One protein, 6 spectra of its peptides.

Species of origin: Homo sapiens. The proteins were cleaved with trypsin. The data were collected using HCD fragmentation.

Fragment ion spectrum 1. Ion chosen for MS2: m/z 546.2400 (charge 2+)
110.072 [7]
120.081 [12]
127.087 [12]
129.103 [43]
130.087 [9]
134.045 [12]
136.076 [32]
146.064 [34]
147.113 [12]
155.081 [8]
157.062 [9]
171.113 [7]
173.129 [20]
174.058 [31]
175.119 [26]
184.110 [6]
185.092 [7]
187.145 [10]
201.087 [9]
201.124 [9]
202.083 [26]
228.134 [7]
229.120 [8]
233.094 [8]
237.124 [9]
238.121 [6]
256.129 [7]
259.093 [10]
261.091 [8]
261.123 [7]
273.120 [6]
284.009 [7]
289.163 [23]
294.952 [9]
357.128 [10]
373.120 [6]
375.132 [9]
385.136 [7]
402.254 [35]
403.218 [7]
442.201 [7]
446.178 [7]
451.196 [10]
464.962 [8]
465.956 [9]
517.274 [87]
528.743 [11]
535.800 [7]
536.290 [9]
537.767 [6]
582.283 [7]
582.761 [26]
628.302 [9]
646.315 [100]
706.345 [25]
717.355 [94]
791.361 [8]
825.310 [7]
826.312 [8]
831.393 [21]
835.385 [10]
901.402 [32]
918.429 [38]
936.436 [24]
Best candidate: [Acetyl]-MSNAEDLNR
Confidence in the match: 90%
Runners-up: nothing close
Identified fragments: 646.315 = y(5), 717.355 = y(6), 517.274 = y(4), 918.429 = y(8), 146.064 = a(1), 901.402 = y(8)-NH3, 174.058 = b(1), 175.119 = y(1), 202.083 = internal-SN, 289.163 = y(2), 831.393 = y(7), 357.128 = b(3)-H2O, 375.132 = b(3), 201.087 = internal-AE, 628.302 = y(5)-H2O, 201.124 = internal-DL-CO, 233.094 = a(2), 229.120 = internal-DL, 261.091 = b(2), 228.134 = internal-LN, 273.120 = internal-SNA

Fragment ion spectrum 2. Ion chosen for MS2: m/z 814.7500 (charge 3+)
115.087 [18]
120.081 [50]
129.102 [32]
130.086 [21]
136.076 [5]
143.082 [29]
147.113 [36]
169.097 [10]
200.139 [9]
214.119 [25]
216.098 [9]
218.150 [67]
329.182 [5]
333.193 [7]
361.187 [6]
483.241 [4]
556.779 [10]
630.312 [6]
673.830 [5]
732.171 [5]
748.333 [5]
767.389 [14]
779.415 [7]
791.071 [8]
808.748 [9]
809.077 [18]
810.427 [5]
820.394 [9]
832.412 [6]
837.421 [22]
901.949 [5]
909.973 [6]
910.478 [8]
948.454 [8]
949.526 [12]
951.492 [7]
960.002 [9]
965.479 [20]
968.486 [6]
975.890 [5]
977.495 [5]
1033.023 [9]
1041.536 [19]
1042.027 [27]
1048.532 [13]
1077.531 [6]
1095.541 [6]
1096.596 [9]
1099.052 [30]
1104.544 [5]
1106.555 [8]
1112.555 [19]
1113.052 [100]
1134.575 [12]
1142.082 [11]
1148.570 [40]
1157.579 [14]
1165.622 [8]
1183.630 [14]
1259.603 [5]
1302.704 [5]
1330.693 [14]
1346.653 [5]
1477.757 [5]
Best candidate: AAAFYVRGLFSFFQGRYNEAK
Confidence in the match: 99%
Runners-up: nothing close
Identified fragments: 1113.052 = b(19) 2+, 218.150 = y(2), 120.081 = Imm-F, 1148.570 = b(20) 2+, 147.113 = y(1), 129.102 = y(1)-H2O, 143.082 = b(2), 214.119 = b(3), 837.421 = y(7), 130.086 = y(1)-NH3, 965.479 = y(8), 1112.555 = y(9), 1041.536 = y(17) 2+, 809.077 = precursor-NH3 3+, 115.087 = a(2), 1183.630 = b(11), 767.389 = y(19) 3+, 1330.693 = b(12), 1048.532 = b(18) 2+, 949.526 = b(9), 1142.082 = y(19)-NH3 2+, 556.779 = y(9) 2+, 1033.023 = y(17)-NH3 2+, 960.002 = y(16) 2+, 820.394 = y(7)-NH3, 200.139 = y(2)-H2O, 808.748 = precursor-H2O 3+, 1096.596 = b(10), 1165.622 = b(11)-H2O, 1106.555 = y(18)-NH3 2+, 948.454 = y(8)-NH3, 791.071 = y(20) 3+, 910.478 = y(15) 2+, 779.415 = b(7), 951.492 = y(16)-NH3 2+, 333.193 = a(4), 909.973 = b(16) 2+, 361.187 = b(4), 832.412 = y(14) 2+, 630.312 = y(10) 2+, 901.949 = y(15)-NH3 2+, 329.182 = y(3)-H2O, 1477.757 = b(13), 1302.704 = a(12), 136.076 = Imm-Y, 1346.653 = y(11), 673.830 = y(11) 2+, 1104.544 = b(19)-NH3 2+, 1259.603 = y(10), 483.241 = y(8) 2+

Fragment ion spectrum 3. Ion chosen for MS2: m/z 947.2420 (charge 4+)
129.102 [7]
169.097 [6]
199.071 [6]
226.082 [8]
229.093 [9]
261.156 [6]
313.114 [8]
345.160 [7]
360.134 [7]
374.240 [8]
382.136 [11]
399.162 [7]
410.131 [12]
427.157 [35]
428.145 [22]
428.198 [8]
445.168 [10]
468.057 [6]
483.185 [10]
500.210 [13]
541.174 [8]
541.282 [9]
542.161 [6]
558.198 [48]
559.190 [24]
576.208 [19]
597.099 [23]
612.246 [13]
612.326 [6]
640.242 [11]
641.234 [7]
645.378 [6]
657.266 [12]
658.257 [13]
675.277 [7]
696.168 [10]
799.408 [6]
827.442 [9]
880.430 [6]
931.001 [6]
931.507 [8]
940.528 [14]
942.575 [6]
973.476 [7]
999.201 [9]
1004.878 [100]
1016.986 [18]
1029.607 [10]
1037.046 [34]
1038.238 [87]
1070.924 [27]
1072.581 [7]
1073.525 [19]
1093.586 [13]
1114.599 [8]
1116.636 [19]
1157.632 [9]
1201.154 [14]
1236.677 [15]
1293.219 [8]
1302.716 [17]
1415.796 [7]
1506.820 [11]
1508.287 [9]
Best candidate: ESNNMVVPAMQLASKIPDMSVQLWSSALLRDLNK
Confidence in the match: 99%
Runners-up: nothing close
Identified fragments: 1004.878 = y(27) 3+, 558.198 = b(5)-H2O, 427.157 = b(4)-H2O, 1037.046 = y(18) 2+, 1070.924 = y(29) 3+, 559.190 = b(5)-NH3, 428.145 = b(4)-NH3, 576.208 = b(5), 1116.636 = y(10), 1302.716 = y(11), 1236.677 = y(22) 2+, 1201.154 = y(21) 2+, 1093.586 = y(19) 2+, 658.257 = b(6)-NH3, 657.266 = b(6)-H2O, 1506.820 = y(27) 2+, 1029.607 = y(9), 445.168 = b(4), 1157.632 = y(20) 2+, 229.093 = internal-NN, 541.282 = internal-PAMQL, 374.240 = y(3), 428.198 = internal-PAMQ, 1114.599 = y(30) 3+, 313.114 = b(3)-H2O, 931.507 = y(16) 2+ 13C, 1293.219 = y(23) 2+, 1415.796 = y(12), 675.277 = b(6), 345.160 = internal-NMV, 129.102 = y(1)-H2O, 360.134 = internal-NNM, 199.071 = b(2)-H2O, 261.156 = y(2), 931.001 = y(16) 2+, 942.575 = y(8), 169.097 = internal-PA

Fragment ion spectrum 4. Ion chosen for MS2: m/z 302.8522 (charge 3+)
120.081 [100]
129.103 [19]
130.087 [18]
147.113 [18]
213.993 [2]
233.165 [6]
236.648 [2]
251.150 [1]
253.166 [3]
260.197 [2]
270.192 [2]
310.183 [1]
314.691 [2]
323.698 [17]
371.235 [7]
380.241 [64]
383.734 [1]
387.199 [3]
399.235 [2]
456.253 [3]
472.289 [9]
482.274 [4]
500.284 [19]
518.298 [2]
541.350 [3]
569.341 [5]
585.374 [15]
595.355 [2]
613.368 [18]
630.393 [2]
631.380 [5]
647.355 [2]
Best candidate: FLRETLK
Confidence in the match: 95%
Runners-up: nothing close
Identified fragments: 120.081 = Imm-F, 380.241 = y(6) 2+, 500.284 = internal-LRET, 129.103 = y(1)-H2O, 147.113 = y(1), 130.087 = y(1)-NH3, 323.698 = y(5) 2+, 371.235 = y(6)-H2O 2+, 233.165 = a(2), 387.199 = internal-RET, 647.355 = b(5), 270.192 = internal-LR, 260.197 = y(2), 399.235 = internal-LRE, 314.691 = y(5)-H2O 2+

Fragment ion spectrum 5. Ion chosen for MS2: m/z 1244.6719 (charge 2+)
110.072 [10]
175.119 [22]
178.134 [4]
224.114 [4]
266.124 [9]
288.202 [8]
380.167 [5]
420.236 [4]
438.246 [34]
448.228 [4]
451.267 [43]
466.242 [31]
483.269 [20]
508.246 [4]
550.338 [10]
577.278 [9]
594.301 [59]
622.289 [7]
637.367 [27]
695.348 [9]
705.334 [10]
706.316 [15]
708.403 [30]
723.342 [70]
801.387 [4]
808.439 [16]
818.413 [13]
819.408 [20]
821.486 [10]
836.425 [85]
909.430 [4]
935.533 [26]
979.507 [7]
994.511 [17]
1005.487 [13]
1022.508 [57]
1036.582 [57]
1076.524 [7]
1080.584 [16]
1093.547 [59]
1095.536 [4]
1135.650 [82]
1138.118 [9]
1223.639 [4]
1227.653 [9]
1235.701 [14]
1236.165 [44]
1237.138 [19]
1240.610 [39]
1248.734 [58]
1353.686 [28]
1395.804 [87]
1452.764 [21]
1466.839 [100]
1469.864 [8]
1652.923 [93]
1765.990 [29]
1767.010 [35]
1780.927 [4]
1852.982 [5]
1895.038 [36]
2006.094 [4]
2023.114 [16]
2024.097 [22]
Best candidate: LTNHQELWAFIVTNLASVYIR
Confidence in the match: 99%
Runners-up: nothing close
Identified fragments: 1466.839 = y(13), 1652.923 = y(14), 1395.804 = y(12), 836.425 = b(7), 1135.650 = y(10), 723.342 = b(6), 594.301 = b(5), 1093.547 = b(9), 1248.734 = y(11), 1022.508 = b(8), 1036.582 = y(9), 1236.165 = precursor-NH3 2+, 451.267 = y(3), 1240.610 = b(10), 1895.038 = y(16), 438.246 = a(4), 466.242 = b(4), 708.403 = y(6), 1765.990 = y(15), 1353.686 = b(11), 637.367 = y(5), 935.533 = y(8), 175.119 = y(1), 1452.764 = b(12), 819.408 = b(7)-NH3, 994.511 = a(8), 2023.114 = y(17), 1080.584 = y(18) 2+, 706.316 = b(6)-NH3, 818.413 = b(7)-H2O, 1005.487 = b(8)-NH3, 821.486 = y(7), 550.338 = y(4), 705.334 = b(6)-H2O, 110.072 = Imm-H, 695.348 = a(6), 266.124 = internal-HQ, 577.278 = b(5)-NH3, 288.202 = y(2), 1076.524 = b(9)-NH3, 380.167 = internal-NHQ, 2006.094 = y(17)-NH3, 1780.927 = b(15), 448.228 = b(4)-H2O

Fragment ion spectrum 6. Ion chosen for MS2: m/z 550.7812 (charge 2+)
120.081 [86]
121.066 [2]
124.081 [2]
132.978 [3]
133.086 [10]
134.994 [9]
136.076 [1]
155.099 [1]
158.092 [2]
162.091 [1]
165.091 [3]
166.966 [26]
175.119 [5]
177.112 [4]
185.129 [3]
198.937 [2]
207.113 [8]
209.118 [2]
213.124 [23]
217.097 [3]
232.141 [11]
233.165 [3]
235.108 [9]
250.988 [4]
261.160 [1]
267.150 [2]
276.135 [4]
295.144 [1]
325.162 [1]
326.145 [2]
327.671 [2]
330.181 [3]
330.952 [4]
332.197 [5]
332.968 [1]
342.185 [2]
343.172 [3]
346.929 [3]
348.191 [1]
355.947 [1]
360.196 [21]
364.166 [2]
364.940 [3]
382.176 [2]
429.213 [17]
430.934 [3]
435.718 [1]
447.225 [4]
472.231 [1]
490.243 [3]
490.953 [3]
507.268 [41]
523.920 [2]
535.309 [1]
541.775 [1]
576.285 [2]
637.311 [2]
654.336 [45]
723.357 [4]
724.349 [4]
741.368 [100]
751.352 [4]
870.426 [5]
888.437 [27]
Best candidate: [Acetyl]-GLFSFFQGR
Confidence in the match: 99%
Runners-up: nothing close
Identified fragments: 741.368 = b(6), 120.081 = Imm-F, 654.336 = y(5), 507.268 = y(4), 888.437 = y(7), 213.124 = b(2), 360.196 = b(3), 429.213 = b(4)-H2O, 232.141 = y(2), 235.108 = internal-FS, 207.113 = internal-FS-CO, 870.426 = y(7)-H2O, 332.197 = a(3), 175.119 = y(1), 723.357 = b(6)-H2O, 724.349 = y(6)-NH3, 447.225 = b(4), 276.135 = internal-FQ, 185.129 = a(2), 217.097 = internal-FS-H2O, 330.181 = internal-LFS-H2O, 233.165 = internal-LF-CO, 343.172 = y(3)-NH3, 490.243 = y(4)-NH3, 364.166 = internal-FSF-H2O, 267.150 = internal-FF-CO, 382.176 = internal-FSF, 158.092 = y(1)-NH3, 327.671 = y(5) 2+, 576.285 = b(5)-H2O, 637.311 = y(5)-NH3, 342.185 = b(3)-H2O, 261.160 = internal-LF, 348.191 = internal-LFS, 541.775 = precursor-H2O 2+, 435.718 = y(7)-H2O 2+, 295.144 = internal-FF

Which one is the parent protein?
MAU2 chromatid cohesion factor homolog (MAU2, Q9Y6X3).

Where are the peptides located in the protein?
LTNHQELWAFIVTNLASVYIR (408-428), AAAFYVRGLFSFFQGRYNEAK (459-479), GLFSFFQGR (466-474), FLRETLK (481-487), MSNAEDLNR (488-496), ESNNMVVPAMQLASKIPDMSVQLWSSALLRDLNK (517-550).

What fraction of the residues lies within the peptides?
The protein has 613 residues and they cover 92 of them (15%).